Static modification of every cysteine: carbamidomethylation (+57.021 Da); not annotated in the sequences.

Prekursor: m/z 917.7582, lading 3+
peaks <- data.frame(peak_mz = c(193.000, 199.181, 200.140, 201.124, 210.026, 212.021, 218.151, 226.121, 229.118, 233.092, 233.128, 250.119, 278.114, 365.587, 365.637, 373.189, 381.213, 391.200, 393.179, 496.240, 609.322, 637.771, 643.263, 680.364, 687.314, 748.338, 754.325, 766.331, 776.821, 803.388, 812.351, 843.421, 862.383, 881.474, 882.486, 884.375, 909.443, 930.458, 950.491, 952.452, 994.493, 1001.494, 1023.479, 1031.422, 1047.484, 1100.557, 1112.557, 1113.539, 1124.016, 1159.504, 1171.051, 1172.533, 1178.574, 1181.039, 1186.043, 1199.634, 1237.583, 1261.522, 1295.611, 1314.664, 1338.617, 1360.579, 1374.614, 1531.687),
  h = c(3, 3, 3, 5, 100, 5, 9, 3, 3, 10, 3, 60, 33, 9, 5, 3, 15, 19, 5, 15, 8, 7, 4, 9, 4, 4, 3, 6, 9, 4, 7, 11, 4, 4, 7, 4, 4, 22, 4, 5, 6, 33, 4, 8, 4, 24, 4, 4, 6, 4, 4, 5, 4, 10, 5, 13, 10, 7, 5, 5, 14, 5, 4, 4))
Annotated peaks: 250.119: a2+; 1001.494: y9+; 278.114: b2+; 1100.557: y10+; 930.458: y8+; 391.200: b3+; 381.213: y3+; 496.240: y4+; 1199.634: y11+; 843.421: y7+; 1181.039: y21++; 1237.583: y22++; 680.364: y6+; 776.821: b13++; 218.151: y2+; 609.322: y5+; 1031.422: b9+; 637.771: b11++; 1124.016: y20++; 393.179: int ASYA; 1314.664: y12+; 1172.533: y21-NH3++; 201.124: y2-NH3+; 1159.504: b10+; 373.189: b3-H2O+; 200.140: y2-H2O+; 229.118: int ID
Peptide: NYINGGQFDKDYDVVASYAIDYAK + a sodium ion in place of a proton (+21.982 Da) (site open)
Probability correct: 90%
Next best: -

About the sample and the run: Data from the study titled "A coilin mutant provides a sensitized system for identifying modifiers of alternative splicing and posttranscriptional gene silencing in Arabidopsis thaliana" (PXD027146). Biological source: Arabidopsis thaliana. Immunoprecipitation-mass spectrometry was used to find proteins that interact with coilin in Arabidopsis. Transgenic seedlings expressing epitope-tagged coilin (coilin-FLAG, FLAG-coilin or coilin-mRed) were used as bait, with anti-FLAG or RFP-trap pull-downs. The sample: strain: Col-0; material: seedlings; time: 2 weeks old. The protein sample was treated with trypsin for digestion. Recorded with HCD fragmentation (instrument: Q Exactive).